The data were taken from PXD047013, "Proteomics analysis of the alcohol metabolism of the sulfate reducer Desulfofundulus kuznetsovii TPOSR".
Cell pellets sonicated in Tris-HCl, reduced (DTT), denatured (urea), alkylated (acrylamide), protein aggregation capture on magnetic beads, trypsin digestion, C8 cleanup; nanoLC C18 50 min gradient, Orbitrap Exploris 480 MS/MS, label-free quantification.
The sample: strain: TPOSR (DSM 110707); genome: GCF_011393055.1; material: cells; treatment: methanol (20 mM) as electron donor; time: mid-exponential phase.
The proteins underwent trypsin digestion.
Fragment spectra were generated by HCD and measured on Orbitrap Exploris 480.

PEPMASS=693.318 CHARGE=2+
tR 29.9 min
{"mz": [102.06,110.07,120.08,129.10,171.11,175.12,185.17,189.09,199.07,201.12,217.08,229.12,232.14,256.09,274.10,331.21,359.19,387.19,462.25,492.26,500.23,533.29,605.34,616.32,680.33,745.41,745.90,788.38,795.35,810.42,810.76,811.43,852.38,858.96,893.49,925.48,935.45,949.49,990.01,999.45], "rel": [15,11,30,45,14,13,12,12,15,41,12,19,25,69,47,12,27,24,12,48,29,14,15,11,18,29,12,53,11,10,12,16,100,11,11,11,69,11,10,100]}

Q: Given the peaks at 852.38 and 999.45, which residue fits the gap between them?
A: Gap 147.07: phenylalanine (F), residue mass 147.07.

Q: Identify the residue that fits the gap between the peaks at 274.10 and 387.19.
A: It works out to 113.09, which fits leucine or isoleucine (L/I) (residue mass 113.08).

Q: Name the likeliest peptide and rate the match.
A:
1. DTGLFGDM[Oxidation]AMVGR, probability 99%

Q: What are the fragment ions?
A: 175.12 = y1 +R | 232.14 = y2 +G | 331.21 = y3 +V | 462.25 = y4 +M | 533.29 = y5 +A | 680.33 = y6 +M[Oxidation] | 795.35 = y7 +D | 852.38 = y8 +G | 999.45 = y9 +F | 500.23 = y9++ | 217.08 = b2 +DT | 274.10 = b3 +G | 387.19 = b4 +L | 616.32 = y6-CH4SO | 788.38 = y8-CH4SO | 935.45 = y9-CH4SO | 199.07 = b2-H2O | 256.09 = b3-H2O | 189.09 = a2 | 359.19 = a4 | 171.11 = internal-GL | 120.08 = Imm-F

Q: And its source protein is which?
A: UPF0173 metal-dependent hydrolase SAMN02745219_00930 (SAMN02745219_00930, A0A1M6DIU6, Desulfofundulus thermosubterraneus), residues 140 to 152.

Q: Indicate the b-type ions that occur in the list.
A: b2, b3 and b4.

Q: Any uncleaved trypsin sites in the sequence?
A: No missed cleavages.